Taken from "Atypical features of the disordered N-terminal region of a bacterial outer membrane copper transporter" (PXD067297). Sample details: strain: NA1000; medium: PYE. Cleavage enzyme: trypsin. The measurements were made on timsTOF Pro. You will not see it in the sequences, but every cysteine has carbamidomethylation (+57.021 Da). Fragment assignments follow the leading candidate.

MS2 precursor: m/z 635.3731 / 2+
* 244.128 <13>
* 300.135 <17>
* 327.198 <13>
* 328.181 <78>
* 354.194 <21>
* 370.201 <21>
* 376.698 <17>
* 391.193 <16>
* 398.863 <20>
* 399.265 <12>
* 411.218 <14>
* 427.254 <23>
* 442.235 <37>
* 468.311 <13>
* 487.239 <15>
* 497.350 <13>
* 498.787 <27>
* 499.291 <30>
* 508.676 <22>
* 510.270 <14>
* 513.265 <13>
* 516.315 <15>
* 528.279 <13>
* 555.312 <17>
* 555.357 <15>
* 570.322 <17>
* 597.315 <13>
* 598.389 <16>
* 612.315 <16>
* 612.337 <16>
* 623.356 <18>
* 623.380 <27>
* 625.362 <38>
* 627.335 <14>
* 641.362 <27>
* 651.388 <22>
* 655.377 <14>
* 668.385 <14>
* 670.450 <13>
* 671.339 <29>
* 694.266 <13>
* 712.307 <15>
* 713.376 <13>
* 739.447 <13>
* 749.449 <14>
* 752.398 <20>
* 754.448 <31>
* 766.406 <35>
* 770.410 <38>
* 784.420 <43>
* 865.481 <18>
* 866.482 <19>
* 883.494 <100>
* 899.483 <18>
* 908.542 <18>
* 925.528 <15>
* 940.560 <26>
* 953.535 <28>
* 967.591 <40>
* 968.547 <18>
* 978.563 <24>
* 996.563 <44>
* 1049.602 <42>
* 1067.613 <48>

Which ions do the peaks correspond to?
b10 (883.494), b3 (328.181), b12 (1067.613), b11 (996.563), b12-H2O (1049.602), b9 (770.410), b11-H2O (978.563), b4 (427.254), b9-H2O (752.398), b10-H2O 13C (866.482), b10-H2O (865.481), b6 (555.312), b7 (612.337), b8 (713.376)

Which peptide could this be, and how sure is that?
VLDVGAGTGLLAIA, probability 0.99